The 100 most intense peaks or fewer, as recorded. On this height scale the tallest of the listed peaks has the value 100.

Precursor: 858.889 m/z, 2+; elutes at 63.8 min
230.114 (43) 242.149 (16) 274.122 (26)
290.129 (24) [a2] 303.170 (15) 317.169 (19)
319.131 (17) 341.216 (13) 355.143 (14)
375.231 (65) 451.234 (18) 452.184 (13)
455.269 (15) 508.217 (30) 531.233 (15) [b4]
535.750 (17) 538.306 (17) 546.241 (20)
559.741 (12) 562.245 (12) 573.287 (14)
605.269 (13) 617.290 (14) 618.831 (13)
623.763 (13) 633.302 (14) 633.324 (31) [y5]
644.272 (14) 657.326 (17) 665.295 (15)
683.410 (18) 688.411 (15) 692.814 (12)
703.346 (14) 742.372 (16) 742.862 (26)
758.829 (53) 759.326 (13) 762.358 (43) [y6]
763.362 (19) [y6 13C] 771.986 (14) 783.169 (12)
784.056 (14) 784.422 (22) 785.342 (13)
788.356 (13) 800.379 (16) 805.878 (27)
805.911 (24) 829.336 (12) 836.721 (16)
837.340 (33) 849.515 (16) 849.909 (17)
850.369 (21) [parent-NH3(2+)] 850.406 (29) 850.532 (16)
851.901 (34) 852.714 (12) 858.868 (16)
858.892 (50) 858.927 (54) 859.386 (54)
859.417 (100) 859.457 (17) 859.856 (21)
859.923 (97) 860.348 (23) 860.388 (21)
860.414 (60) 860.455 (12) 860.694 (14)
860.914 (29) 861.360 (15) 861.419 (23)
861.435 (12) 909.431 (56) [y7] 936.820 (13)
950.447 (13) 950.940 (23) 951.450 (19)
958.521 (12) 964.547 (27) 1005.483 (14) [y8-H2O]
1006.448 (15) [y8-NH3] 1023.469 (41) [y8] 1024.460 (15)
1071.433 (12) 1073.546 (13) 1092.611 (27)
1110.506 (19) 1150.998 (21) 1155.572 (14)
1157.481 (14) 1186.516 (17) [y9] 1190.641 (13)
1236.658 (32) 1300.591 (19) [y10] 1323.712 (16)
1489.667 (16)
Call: WMVNYNFEDETIR
Confidence in the match: near certain
Calculated monoisotopic mass: 1715.7614 Da
Neutral mass: 1715.763 Da
Order taken from the database: W1-V3, D9-R13

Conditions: Species: Homo sapiens. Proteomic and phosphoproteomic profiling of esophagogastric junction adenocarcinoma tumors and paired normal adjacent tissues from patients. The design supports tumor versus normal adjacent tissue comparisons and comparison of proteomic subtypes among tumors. Recorded for this sample: material: esophagogastric junction tissue. Peptides were produced with trypsin as the protease. Note that the instrument was autoflex.